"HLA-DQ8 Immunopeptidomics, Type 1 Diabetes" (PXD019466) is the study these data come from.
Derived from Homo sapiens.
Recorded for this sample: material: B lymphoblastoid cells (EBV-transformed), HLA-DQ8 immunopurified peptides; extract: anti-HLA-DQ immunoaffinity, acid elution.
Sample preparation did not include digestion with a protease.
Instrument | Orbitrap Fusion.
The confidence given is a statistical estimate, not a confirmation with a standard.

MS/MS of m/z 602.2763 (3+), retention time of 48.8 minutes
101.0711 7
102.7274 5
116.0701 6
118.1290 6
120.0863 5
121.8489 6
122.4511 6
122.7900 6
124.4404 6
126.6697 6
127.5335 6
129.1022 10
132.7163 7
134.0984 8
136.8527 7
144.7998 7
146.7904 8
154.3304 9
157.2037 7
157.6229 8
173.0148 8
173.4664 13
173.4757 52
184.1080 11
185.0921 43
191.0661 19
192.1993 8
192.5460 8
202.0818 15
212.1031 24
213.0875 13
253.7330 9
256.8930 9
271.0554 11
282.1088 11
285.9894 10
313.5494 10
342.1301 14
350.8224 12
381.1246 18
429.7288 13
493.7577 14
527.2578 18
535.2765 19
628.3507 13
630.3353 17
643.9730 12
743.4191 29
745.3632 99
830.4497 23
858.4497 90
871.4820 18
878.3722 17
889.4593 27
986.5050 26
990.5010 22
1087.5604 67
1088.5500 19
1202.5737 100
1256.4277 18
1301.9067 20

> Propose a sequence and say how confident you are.
- DPTGRFAIQTDPNSNDG: confident

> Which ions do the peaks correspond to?
191.0661 (y2), 213.0875 (b2), 527.2578 (b5), 745.3632 (b7), 858.4497 (b8), 429.7288 (b8++), 986.5050 (b9), 493.7577 (b9++), 1087.5604 (b10), 1202.5737 (b11), 535.2765 (b10-H2O++), 185.0921 (a2), 830.4497 (a8), 184.1080 (internal PN-CO), 202.0818 (internal NS), 212.1031 (internal PN), 630.3353 (internal PTGRFA), 101.0711 (immonium Q)

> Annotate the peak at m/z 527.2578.
Ion: b5. m/z: 527.2578. Corresponds to the first 5 residues (DPTGR), charge 1+.

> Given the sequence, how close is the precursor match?
Expected m/z 602.2747; deviation +2.6 ppm.

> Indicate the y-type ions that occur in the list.
y2.

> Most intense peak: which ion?
The ion b11 gives the peak at m/z 1202.5737; it corresponds to the first 11 residues (DPTGRFAIQTD), charge 1+.